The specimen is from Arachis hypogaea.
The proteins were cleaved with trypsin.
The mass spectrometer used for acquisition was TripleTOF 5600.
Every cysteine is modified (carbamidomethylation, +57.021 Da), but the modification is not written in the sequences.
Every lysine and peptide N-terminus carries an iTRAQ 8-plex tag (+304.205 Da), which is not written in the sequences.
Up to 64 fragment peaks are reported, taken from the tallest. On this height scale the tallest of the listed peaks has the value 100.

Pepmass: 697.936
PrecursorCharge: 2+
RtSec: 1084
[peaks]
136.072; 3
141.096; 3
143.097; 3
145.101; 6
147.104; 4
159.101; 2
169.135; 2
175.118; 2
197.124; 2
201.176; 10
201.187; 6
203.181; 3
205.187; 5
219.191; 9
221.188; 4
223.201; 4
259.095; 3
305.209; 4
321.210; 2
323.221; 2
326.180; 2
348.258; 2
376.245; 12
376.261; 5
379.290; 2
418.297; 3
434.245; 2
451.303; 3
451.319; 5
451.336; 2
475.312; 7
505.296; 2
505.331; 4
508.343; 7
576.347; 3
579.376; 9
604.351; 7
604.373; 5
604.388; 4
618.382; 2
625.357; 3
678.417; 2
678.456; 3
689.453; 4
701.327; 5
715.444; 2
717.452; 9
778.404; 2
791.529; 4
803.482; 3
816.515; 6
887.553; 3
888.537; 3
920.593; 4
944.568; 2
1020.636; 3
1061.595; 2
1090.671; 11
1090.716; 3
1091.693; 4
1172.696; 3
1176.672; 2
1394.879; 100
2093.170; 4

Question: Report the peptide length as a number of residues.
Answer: Length: 8 residues.

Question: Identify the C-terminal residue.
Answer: K, lysine.

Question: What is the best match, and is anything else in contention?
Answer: AVELVAGK - confident

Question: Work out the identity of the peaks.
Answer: a1 at 348.258; b1 at 376.245; y1 at 451.319; b2 at 475.312; y2 at 508.343; y3 at 579.376; b3 at 604.351; y4 at 678.456; a4 at 689.453; b4 at 717.452; y5 at 791.529; b5 at 816.515; b6 at 887.553; b7 at 944.568; parent at 1394.879

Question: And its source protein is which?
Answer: DUF642 domain-containing protein (Ahy_A06g030368, A0A445CVZ8), residues 254 to 261; it is shared, with other genes numbering 3.

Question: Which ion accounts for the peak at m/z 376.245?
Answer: m/z 376.245 is due to b1, that is, the first residue (A), charge 1+.